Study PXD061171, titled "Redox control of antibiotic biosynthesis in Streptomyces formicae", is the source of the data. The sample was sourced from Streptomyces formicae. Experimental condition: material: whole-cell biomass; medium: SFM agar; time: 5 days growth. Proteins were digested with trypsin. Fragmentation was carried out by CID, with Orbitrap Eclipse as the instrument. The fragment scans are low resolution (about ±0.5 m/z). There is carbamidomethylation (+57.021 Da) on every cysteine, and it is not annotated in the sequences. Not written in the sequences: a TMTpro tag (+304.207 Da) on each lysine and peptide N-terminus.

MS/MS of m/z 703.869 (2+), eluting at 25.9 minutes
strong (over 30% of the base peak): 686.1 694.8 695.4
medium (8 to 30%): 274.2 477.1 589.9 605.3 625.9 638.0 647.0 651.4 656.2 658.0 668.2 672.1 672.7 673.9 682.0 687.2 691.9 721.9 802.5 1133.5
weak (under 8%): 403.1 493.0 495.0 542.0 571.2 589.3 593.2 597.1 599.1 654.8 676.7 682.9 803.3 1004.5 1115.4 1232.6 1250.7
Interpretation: GQDGRGEEVR, probability 99%
Chemical formula: C50[13C]7H96N18[15N]2O21 | Calculated mass: 1405.7234 Da | Share of listed intensity explained: 32% | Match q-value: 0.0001 | Source protein: Glutamine synthetase family protein (KY5_2596, A0A291Q867) | Location: 8-17 | Protein's organism: Streptomyces formicae | Precursor neutral mass: 1405.723 Da | Order taken from the database: G1-D3, G4-R5, G6-E7
Ions assigned: 274.2 (y2), 403.1 (y3), 589.3 (y5), 802.5 (y7), 605.3 (b3), 1004.5 (b7), 1133.5 (b8), 1232.6 (b9), 571.2 (y5-H2O), 1115.4 (b8-H2O), 694.8 (prec-H2O 2+), 803.3 (y7 13C)